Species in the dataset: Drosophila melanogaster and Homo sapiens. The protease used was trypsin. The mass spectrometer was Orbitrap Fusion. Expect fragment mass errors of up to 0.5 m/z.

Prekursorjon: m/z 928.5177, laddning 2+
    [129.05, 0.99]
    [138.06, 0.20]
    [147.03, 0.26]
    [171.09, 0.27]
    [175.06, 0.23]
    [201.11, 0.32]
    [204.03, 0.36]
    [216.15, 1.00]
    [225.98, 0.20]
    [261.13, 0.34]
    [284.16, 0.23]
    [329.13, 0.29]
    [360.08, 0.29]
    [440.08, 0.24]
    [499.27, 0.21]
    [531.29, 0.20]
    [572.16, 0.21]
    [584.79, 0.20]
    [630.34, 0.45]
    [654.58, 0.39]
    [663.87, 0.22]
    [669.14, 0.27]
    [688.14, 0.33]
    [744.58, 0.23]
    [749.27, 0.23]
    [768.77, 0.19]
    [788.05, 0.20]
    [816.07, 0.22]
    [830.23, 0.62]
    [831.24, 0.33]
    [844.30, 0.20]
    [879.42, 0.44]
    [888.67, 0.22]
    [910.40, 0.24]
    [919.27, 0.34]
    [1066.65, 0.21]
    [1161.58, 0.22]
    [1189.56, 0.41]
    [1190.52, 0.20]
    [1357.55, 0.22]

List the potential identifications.
1. AVISKPAPQFEGTAVVNK (confidence 99%)

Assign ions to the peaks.
129.05: y1-H2O, 1189.56: y11, 261.13: y2, 919.27: precursor-H2O²⁺, 688.14: y7, 360.08: y3, 171.09: b2, 147.03: y1, 284.16: b3, 1357.55: y13, 663.87: b13²⁺, 499.27: b5, 584.79: b11²⁺, 1190.52: y11 iso1

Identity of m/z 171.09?
The identity of the m/z 171.09 peak is b2: the first 2 residues (AV), charge 1+.

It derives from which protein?
thioredoxin-dependent peroxiredoxin (Prx4, Q9V3Q4, Drosophila melanogaster), residues 50 to 67.

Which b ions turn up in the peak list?
b2, b3, b5, b11 and b13.